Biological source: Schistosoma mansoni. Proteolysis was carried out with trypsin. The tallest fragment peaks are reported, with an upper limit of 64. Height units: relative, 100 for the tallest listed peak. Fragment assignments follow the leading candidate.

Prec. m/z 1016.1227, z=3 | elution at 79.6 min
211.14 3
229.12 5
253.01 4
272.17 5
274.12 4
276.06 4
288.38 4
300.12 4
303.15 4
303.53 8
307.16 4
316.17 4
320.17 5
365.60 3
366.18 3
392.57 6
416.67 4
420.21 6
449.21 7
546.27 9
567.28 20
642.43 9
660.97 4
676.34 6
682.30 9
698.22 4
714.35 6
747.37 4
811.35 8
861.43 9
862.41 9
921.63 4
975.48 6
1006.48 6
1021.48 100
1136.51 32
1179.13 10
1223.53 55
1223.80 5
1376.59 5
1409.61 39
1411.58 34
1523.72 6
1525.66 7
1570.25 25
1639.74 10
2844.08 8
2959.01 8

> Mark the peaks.
420.21: y4
567.28: y5 +F
682.30: y6 +D
811.35: y7 +E
1021.48: y9 +PL
1223.53: y11 +SD
1409.61: y12 +W
320.17: b2 +YR
449.21: b3 +E
546.27: b4 +P
714.35: b6 +PA
861.43: b7 +F
1136.51: b10 +GSM
1411.58: b12 +C(+57.02)D
303.15: b2-17
211.14: int. PL
229.12: int. DL
274.12: int. WS
276.06: int. C(+57.02)D
300.12: int. SDP

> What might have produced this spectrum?
YREPPAFGSMC(+57.02)DLLWSDPLEDFGSEK, near certain

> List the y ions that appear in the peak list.
y4, y5, y6, y7, y9, y11 and y12.

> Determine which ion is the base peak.
The ion y9 accounts for m/z 1021.48: the last 9 residues (PLEDFGSEK), charge 1+.

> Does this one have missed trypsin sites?
Count: 1. Location: after R2.